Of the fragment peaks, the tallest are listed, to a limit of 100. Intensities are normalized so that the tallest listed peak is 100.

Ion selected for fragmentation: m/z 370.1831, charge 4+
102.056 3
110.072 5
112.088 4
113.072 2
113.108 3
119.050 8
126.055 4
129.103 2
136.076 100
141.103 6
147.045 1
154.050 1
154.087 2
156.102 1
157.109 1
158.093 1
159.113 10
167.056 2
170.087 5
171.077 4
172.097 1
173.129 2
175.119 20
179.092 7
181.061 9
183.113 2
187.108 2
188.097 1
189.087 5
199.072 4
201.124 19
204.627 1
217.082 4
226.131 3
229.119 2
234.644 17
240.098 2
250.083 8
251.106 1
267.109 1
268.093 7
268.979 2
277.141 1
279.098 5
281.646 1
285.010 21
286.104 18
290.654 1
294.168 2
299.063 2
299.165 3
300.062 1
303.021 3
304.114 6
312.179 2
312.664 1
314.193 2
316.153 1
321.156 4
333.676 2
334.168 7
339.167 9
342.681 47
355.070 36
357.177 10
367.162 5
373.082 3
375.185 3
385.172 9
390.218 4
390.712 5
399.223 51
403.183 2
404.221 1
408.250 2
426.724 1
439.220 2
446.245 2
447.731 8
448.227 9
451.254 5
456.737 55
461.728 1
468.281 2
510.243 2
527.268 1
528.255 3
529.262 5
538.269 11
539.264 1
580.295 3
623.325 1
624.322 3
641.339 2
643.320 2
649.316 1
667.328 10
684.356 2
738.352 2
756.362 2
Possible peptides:
1) ESSVYDISEHRR: 99%
Mods: none
Molecular formula: C61H96N20O23
Error: +5.1 ppm
Explained intensity: 70%
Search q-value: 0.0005
Observed mass: 1476.703 Da
Assigned peaks: imm(Y) (136.08); y7++ (456.74); y6++ (399.22); y5++ (342.68); y1 (175.12); internal IS (201.12); b3-H2O (286.10); y3++ (234.64); y8++ (538.27); internal SV-CO (159.11); y5-NH3 (667.33); b4-H2O (385.17); y7-NH3++ (448.23); y7-H2O++ (447.73); y5-NH3++ (334.17); b3 (304.11); imm(H) (110.07); y3-NH3 (451.25); internal YD (279.10); y8-H2O++ (529.26); y6-NH3++ (390.71); a2 (189.09); b2-H2O (199.07); y6-H2O++ (390.22); imm(R-NH3) (112.09); b2 (217.08); y3-NH3++ (226.13); y4++ (299.17); y4-NH3 (580.30); a1 (102.06); a4 (375.19); internal SV (187.11); internal DI (229.12); internal SEHR (510.24); b4 (403.18); y2-NH3 (314.19); y3 (468.28); y5 (684.36); internal HR (294.17); y5-H2O++ (333.68); internal IS-CO (173.13); internal IS-H2O (183.11); internal EH (267.11); y1-NH3 (158.09); internal DIS (316.15); y1-H2O (157.11); y4-NH3++ (290.65)

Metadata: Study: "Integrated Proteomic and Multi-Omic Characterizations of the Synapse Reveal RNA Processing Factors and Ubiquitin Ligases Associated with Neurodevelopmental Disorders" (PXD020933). Species in the dataset: Homo sapiens and Mus musculus. Experimental condition: material: cortex; genotype: wild type; treatment: immunoprecipitation with anti-CUL3; time: adult; extract: immunoprecipitate. The digestion used trypsin. Peptides were fragmented with HCD and the spectra were recorded on Q Exactive.